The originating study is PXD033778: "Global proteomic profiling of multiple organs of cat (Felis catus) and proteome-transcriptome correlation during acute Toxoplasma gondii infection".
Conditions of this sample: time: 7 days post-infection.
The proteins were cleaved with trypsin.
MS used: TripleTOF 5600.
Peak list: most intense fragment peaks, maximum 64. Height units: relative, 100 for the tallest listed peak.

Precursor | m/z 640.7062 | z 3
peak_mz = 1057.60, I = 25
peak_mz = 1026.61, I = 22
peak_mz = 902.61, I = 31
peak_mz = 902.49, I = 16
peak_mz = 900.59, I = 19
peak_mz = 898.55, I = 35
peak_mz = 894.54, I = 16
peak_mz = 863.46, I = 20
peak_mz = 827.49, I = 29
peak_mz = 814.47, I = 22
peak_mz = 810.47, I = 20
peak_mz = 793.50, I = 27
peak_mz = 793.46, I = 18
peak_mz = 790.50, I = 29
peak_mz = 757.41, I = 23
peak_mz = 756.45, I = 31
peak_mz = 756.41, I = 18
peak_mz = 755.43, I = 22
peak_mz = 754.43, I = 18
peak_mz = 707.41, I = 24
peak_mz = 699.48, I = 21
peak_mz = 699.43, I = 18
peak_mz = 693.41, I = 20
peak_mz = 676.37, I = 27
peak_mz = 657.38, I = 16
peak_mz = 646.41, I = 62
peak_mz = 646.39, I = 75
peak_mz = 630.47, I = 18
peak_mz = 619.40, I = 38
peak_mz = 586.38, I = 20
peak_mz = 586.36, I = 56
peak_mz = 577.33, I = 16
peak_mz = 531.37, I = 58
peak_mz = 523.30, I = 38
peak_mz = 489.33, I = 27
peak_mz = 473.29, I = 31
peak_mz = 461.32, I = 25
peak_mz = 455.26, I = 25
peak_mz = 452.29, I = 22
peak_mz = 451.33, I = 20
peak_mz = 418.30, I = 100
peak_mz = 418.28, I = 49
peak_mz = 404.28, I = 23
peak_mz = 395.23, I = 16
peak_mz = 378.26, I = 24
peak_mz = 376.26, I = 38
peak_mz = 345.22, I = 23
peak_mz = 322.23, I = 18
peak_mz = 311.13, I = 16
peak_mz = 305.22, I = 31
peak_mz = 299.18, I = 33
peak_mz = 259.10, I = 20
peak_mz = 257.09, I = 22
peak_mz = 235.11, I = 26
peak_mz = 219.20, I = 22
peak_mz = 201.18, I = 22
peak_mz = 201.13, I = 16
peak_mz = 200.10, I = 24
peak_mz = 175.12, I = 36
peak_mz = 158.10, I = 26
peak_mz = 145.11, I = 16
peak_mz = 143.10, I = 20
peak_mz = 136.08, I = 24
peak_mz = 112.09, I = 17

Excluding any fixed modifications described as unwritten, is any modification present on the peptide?
Yes, this peptide has an iTRAQ 8-plex tag on the N-terminus.

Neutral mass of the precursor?
1919.097 Da [(m/z − 1.00728) × 3].

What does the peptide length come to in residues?
14 amino acid residues.

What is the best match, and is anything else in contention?
1. [iTRAQ8plex]-LLDFTQAQILQGLR (0.99)

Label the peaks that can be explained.
b1	418.30
b3	646.41
b2	531.37
y5	586.36
y1	175.12
y8	898.55
y4	473.29
y7	827.49
y3	345.22
y9	1026.61
y7-NH3	810.47
b4	793.46
R-NH3 immonium	112.09
b5	894.54

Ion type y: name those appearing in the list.
y1, y3, y4, y5, y7, y8 and y9.

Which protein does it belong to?
NBAS subunit of NRZ tethering complex (NBAS, A0ABI7XAN0), residues 1666 to 1679.

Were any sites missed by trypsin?
Zero missed sites.